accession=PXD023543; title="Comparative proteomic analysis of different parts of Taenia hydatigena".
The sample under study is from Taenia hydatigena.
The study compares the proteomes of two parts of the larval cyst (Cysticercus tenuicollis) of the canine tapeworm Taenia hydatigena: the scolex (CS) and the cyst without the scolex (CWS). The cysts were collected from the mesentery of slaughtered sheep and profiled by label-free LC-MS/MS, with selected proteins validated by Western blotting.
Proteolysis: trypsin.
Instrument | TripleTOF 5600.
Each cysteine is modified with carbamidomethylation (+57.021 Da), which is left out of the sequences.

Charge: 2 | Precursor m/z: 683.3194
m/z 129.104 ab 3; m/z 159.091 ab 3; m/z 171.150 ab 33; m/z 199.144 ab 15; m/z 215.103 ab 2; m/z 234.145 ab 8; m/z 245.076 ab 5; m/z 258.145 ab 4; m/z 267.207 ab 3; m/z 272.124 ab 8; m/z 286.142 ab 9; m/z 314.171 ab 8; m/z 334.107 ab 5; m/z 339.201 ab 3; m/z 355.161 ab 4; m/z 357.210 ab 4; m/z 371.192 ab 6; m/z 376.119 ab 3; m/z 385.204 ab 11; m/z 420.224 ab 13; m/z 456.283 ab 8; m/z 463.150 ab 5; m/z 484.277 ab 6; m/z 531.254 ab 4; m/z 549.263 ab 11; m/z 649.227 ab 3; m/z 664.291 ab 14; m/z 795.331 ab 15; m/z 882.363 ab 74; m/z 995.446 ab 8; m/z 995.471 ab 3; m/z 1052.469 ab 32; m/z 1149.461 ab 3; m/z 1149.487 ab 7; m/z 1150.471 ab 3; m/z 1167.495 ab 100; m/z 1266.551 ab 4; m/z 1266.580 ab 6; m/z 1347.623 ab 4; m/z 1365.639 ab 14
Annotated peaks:
| m/z | ion |
|---|---|
| 234.15 | y2 +SK |
| 420.22 | y3 +W |
| 549.26 | y4 +E |
| 664.29 | y5 +D |
| 795.33 | y6 +M |
| 882.36 | y7 +S |
| 995.45 | y8 +L |
| 1052.47 | y9 +G |
| 1167.50 | y10 +D |
| 199.14 | b2 +VV |
| 314.17 | b3 +D |
| 371.19 | b4 +G |
| 484.28 | b5 +L |
| 531.25 | y4-H2O |
| 1149.49 | y10-H2O |
| 1150.47 | y10-NH3 |
| 171.15 | a2 |
| 456.28 | a5 |
| 1365.64 | precursor |
| 215.10 | int. VD |
| 245.08 | int. DE |
| 258.15 | int. GLS |
| 272.12 | int. VDG |
| 334.11 | int. SMD |
| 376.12 | int. MDE |
| 385.20 | int. VDGL |
| 463.15 | int. SMDE |
| 159.09 | imm W |
Sequences that fit:
1) VVDGLSMDEWSK [confident]
Mass error: -2.9 ppm
Cleavages seen: 9 of 11
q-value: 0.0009
Measured neutral mass: 1364.624 Da
Residues whose order the peaks leave open: S11-K12